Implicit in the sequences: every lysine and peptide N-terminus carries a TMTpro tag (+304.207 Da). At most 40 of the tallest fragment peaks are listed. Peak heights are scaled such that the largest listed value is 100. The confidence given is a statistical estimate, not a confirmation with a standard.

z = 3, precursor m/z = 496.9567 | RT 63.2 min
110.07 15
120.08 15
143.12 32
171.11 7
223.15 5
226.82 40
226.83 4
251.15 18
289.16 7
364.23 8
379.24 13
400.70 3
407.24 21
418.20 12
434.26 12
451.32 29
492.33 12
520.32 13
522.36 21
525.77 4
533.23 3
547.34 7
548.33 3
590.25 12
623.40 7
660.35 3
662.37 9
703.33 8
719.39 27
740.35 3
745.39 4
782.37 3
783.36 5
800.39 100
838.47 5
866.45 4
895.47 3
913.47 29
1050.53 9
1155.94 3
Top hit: ELDGFTAK [99%]
Calculated mass: 1487.8481 Da
Mass error: +0.1 ppm
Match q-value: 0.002
Order not shown by the fragments: none
Matched peaks: 451.32: y1 | 522.36: y2 | 623.40: y3 | 434.26: b1 | 547.34: b2 | 662.37: b3 | 719.39: b4 | 866.45: b5 | 838.47: a5 | 120.08: immonium F

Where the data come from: Proteins were digested with trypsin. Analysis was carried out on Orbitrap Fusion Lumos.